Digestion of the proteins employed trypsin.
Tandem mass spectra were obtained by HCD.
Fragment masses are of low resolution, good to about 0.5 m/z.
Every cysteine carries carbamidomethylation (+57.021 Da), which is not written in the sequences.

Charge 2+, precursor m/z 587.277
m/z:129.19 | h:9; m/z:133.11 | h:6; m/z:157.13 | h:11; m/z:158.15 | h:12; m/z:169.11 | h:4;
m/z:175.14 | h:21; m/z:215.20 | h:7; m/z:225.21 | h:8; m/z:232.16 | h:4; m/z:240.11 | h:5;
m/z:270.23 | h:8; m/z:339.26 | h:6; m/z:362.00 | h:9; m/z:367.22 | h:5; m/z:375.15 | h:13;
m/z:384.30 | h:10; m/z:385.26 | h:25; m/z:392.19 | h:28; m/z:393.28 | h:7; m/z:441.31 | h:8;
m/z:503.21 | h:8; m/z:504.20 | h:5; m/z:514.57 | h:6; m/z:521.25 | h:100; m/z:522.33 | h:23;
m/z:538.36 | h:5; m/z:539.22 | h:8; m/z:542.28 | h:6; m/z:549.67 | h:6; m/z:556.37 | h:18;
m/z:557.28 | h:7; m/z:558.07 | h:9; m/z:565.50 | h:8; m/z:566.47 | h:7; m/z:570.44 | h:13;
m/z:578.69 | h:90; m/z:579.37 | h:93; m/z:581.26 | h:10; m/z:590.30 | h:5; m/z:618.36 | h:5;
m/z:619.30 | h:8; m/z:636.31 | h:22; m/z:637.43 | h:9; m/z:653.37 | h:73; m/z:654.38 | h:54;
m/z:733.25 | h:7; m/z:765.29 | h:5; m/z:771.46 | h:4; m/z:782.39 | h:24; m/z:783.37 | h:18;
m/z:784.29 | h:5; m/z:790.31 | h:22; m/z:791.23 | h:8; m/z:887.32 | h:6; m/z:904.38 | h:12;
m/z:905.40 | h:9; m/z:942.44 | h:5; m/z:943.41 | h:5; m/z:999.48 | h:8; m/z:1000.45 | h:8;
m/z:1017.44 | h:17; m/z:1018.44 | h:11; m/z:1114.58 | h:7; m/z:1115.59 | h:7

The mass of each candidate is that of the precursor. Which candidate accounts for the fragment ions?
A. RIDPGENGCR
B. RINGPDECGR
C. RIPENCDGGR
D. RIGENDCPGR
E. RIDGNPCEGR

Best fit: B
Matched b and y ion counts: 9 for A, 18 for B, 10 for C, 8 for D and 12 for E.

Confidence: 99%
Peak identities: 175.14 y1; 232.16 y2; 392.19 y3; 521.25 y4; 636.31 y5; 733.25 y6; 790.31 y7; 904.38 y8; 1017.44 y9; 270.23 b2; 384.30 b3; 441.31 b4; 538.36 b5; 653.37 b6; 782.39 b7; 942.44 b8; 157.13 y1-H2O; 158.15 y1-NH3; 215.20 y2-NH3; 375.15 y3-NH3; 503.21 y4-H2O; 618.36 y5-H2O; 619.30 y5-NH3; 887.32 y8-NH3; 1000.45 y9-NH3; 367.22 b3-NH3; 765.29 b7-NH3; 129.19 a1; 578.69 prec-H2O++; 393.28 y3 isotope; 522.33 y4 isotope; 637.43 y5 isotope; 791.23 y7 isotope; 1018.44 y9 isotope